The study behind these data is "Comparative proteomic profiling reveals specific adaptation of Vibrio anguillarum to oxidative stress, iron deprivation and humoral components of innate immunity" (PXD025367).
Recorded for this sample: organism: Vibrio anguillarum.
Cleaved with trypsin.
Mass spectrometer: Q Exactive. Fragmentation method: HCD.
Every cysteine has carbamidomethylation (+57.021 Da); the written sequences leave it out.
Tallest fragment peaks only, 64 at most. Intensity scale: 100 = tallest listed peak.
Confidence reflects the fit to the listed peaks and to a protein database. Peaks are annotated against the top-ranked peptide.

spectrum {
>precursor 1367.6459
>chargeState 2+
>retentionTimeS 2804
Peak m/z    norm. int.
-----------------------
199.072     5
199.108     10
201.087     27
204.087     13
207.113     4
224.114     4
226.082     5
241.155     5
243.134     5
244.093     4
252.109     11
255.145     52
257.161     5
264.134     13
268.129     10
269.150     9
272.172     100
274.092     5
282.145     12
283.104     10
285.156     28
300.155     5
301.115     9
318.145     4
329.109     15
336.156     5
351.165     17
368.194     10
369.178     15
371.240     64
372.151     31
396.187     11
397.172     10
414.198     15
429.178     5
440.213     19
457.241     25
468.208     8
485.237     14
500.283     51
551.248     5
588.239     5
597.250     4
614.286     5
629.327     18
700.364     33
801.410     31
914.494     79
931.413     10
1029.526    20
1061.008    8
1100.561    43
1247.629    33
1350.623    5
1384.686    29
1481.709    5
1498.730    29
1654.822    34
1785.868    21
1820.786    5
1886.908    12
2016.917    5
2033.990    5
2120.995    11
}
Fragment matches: 272.172 (y2 +PR); 371.240 (y3 +V); 500.283 (y4 +E); 629.327 (y5 +E); 700.364 (y6 +A); 801.410 (y7 +T); 914.494 (y8 +L); 1029.526 (y9 +D); 1100.561 (y10 +A); 1247.629 (y11 +F); 1384.686 (y12 +H); 1498.730 (y13 +N); 1654.822 (y15 +GV); 1785.868 (y16 +M); 1886.908 (y17 +T); 2033.990 (y18 +F); 2120.995 (y19 +S); 1061.008 (y19^2); 201.087 (b2 +AE); 372.151 (b4 +NG); 485.237 (b5 +L); 1820.786 (b17); 255.145 (y2-NH3); 1481.709 (y13-NH3); 468.208 (b5-NH3); 597.250 (b6-NH3); 931.413 (b9-H2O); 2016.917 (b19-H2O); 457.241 (a5); 224.114 (int(NH-CO)); 226.082 (int(EN-H2O)); 243.134 (int(LE)); 244.093 (int(EN)); 252.109 (int(NH)); 282.145 (int(GLE-H2O)); 283.104 (int(ENG-H2O)); 285.156 (int(NGL)); 300.155 (int(GLE)); 301.115 (int(ENG)); 318.145 (int(SFT-H2O)); 336.156 (int(SFT)); 414.198 (int(ENGL))
Proposed peptide: AENGLESFTMGVNHFADLTAEEVPR - high, 99%
Mods: none | Formula: C118H180N32O41S | Share of listed intensity explained: 82% | Order taken from the database: A1-E2, N3-G4, G11-V12, P24-R25